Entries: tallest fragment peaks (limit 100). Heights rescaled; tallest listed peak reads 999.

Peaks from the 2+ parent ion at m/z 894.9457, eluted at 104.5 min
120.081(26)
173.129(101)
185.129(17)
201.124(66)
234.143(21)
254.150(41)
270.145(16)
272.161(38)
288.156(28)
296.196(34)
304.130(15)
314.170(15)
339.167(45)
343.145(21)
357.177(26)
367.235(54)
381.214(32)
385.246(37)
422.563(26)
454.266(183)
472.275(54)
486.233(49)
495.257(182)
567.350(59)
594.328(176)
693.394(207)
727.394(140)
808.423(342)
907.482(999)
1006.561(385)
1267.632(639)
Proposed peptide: SISSFC[+57.0215]TVVDVVNFSK [99%]
Chemical formula: C79H125N19O26S; Mass error: +0.3 ppm; Backbone bonds with an ion: 11 of 15; Taxon: Homo sapiens; Order taken from the database: S1-I2, S4-F5, C6-T7, S15-K16
Marked peaks: 907.48 = y8, 1267.63 = y11, 1006.56 = y9, 808.42 = y7, 693.39 = y6, 495.26 = y4, 594.33 = y5, 173.13 = a2, 201.12 = b2, 381.21 = y3, 288.16 = b3, 120.08 = imm F, 357.18 = b4-H2O, 234.14 = y2, 270.15 = b3-H2O, 314.17 = int VVD

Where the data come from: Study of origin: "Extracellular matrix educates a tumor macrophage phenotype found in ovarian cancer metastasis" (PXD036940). Sample organism: Homo sapiens. Recorded for this sample: clinical group: ovarian cancer metastasis; extract: ECM enrichment, urea solubilization, trypsin digest. The digesting enzyme was trypsin. The instrument was Q Exactive.